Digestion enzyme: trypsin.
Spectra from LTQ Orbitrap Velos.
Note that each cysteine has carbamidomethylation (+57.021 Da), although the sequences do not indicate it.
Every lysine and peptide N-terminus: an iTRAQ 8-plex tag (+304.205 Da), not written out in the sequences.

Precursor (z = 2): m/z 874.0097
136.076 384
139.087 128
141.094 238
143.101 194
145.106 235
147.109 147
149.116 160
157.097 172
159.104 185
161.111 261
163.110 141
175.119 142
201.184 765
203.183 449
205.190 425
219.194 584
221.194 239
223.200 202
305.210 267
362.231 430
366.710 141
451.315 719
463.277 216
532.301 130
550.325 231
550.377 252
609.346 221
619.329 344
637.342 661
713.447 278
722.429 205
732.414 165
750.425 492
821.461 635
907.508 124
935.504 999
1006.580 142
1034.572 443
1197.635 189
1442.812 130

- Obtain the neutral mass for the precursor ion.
  1746.005 Da, calculated as (m/z − 1.00728) × 2.

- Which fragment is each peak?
  Y immonium 136.076, whole tag 305.210, b1 362.231, y1 451.315, b2 463.277, b3-H2O 532.301, a4 609.346, b4-H2O 619.329, b4 637.342, y3 713.447, a5 722.429, b5-H2O 732.414, b5 750.425, b6 821.461, a7 907.508, b7 935.504, a8 1006.580, b8 1034.572, b9 1197.635

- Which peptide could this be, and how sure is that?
  GTSSIANVYVK (confidence 99%)

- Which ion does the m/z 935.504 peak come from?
  The peak at m/z 935.504 is the ion b7, which here means the first 7 residues (GTSSIAN), charge 1+.